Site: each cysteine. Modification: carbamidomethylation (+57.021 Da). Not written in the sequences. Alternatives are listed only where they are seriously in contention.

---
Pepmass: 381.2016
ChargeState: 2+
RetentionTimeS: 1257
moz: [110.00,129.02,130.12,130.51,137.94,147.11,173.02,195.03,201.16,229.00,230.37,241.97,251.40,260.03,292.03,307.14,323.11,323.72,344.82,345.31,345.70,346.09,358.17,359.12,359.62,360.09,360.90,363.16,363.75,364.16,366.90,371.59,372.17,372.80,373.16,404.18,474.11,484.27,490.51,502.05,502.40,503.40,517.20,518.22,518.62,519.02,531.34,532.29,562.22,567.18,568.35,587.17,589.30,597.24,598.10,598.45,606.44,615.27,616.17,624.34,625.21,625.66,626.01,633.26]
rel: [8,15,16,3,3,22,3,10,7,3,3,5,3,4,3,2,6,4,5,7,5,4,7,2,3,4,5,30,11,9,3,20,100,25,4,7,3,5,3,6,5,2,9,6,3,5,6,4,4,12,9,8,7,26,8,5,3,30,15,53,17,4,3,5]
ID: HGYGSIK
Certainty: near certain, 99%
Mods: none
Molecular formula: C34H52N10O10
Calculated mass: 760.3868 Da
Intensity explained: 54%
Peak annotations:
147.11	y1
404.18	y4
567.18	y5
624.34	y6
195.03	b2
358.17	b3
615.27	b6
129.02	y1-H2O
130.12	y1-NH3
484.27	b5-H2O
597.24	b6-H2O
372.17	precursor-H2O²⁺
359.12	b3 M+1
598.10	b6-H2O M+1
616.17	b6 M+1
625.21	y6 M+1

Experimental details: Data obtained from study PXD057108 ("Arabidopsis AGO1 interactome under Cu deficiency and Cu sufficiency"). Organism(s): Arabidopsis thaliana. Sample details: strain: Col-0; material: seedlings; time: 12 days growth; extract: Strep-Tactin affinity purification of TST-AGO1 complexes. Enzyme used for proteolysis: trypsin. Spectra were recorded on Orbitrap Fusion using CID fragmentation. Fragment tolerance: 0.5 m/z.